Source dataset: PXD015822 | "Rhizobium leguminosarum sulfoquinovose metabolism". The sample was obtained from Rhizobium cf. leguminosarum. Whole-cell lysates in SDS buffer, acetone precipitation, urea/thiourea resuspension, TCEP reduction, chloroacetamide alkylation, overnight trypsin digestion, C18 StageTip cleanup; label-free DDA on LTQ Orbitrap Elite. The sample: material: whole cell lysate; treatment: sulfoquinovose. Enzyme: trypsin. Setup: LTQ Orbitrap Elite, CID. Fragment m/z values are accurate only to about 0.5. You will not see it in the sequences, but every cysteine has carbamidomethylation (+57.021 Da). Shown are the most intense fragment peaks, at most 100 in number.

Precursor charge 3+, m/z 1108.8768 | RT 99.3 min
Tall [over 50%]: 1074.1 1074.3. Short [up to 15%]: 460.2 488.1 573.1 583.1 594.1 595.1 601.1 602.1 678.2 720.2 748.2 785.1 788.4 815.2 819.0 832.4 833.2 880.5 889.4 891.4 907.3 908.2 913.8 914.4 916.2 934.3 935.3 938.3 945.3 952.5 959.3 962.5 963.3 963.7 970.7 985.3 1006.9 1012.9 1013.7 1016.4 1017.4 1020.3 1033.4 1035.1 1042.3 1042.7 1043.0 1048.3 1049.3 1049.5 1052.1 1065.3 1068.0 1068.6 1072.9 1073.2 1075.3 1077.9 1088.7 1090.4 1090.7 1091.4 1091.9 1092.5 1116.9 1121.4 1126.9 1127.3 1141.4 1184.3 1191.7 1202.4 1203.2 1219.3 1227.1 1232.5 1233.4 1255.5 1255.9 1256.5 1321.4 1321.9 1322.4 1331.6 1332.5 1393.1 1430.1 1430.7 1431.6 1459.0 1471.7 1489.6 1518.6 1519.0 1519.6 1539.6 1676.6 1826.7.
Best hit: no peptide assigned
Precursor neutral mass: 3323.609 Da